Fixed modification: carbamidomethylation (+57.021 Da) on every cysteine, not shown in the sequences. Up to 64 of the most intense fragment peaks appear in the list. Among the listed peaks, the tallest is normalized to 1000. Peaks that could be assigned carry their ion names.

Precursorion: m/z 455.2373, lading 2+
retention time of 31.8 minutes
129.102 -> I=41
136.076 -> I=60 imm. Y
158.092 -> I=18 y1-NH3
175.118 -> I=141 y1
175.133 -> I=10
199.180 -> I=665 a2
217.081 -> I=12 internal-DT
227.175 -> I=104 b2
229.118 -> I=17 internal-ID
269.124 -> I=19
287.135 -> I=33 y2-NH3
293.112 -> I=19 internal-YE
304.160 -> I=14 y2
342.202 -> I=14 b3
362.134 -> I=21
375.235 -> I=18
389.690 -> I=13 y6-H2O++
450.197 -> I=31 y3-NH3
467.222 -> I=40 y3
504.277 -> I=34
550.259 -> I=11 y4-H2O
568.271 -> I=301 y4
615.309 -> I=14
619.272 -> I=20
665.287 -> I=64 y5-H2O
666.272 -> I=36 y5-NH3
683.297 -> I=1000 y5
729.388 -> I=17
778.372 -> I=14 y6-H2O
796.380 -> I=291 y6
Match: IIDTYER 99%
Elemental formula: C40H64N10O14
Calculated monoisotopic mass: 908.4603 Da
Precursor mass error: -0.3 ppm
Backbone bonds with an ion: 6 of 6
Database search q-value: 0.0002

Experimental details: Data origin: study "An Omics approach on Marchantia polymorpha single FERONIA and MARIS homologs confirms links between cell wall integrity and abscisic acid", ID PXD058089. The sample analysed here came from Marchantia polymorpha. Peptides were produced with trypsin as the protease. Fragmentation: HCD; instrument: Q Exactive Plus.